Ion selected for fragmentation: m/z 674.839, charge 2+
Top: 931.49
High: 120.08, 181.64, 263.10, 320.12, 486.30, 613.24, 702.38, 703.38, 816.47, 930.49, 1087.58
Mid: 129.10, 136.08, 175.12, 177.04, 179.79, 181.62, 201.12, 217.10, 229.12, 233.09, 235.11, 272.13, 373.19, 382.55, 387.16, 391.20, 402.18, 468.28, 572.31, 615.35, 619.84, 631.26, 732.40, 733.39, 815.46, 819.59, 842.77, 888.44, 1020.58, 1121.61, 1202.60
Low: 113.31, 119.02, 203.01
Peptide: FDGVDLSEPLTR (prob. 99%)
Chemical formula: C59H93N15O21 | Explained intensity: 35% | Cleavages seen: 8 of 11 | Precursor neutral mass: 1347.663 Da | Order taken from the database: F1-D2, P9-T11
What each peak is: F immonium (120.08) | y1 (175.12) | a2 (235.11) | b2 (263.10) | int(DGV) (272.13) | b3 (320.12) | y4 (486.30) | y5 (615.35) | y6 (702.38) | y7 (815.46) | y8 (930.49)

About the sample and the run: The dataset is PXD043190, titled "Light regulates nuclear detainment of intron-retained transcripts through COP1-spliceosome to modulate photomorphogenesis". Species: Arabidopsis thaliana. Cleavage enzyme: trypsin. Peptides were fragmented with HCD and the spectra were recorded on Orbitrap Fusion.